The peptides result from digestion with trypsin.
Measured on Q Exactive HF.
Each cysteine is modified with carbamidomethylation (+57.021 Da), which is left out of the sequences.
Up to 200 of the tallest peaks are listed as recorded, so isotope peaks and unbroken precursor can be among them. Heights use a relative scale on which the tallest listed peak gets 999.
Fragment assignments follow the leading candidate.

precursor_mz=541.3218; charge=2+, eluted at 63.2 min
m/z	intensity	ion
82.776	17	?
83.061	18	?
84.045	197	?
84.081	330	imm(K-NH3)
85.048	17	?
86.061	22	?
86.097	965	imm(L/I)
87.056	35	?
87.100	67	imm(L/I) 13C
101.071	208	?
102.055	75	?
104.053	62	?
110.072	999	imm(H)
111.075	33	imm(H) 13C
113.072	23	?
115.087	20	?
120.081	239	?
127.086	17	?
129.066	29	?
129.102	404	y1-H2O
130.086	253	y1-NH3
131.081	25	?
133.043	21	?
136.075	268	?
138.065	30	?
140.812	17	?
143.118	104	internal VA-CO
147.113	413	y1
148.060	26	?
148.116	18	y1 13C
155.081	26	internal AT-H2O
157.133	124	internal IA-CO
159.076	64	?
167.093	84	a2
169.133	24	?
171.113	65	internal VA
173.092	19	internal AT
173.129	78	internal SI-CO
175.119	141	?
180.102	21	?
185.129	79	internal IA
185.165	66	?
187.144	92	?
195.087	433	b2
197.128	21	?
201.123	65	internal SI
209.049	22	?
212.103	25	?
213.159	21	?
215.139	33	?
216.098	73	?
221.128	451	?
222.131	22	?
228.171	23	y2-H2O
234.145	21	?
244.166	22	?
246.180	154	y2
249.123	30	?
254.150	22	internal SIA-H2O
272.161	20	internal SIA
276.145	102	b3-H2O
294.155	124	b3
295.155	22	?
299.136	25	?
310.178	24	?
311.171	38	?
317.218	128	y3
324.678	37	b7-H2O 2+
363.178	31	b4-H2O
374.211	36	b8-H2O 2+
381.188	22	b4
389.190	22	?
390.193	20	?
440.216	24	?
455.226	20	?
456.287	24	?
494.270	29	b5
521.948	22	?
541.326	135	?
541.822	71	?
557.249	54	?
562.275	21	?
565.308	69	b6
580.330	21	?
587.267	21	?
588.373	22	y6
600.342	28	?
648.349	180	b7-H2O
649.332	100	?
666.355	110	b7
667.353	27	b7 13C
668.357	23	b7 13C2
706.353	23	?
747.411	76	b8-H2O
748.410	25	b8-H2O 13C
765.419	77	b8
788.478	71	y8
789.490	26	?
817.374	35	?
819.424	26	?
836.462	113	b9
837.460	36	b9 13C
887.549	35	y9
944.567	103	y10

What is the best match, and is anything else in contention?
  HGVSIATVAVK (confidence 99%)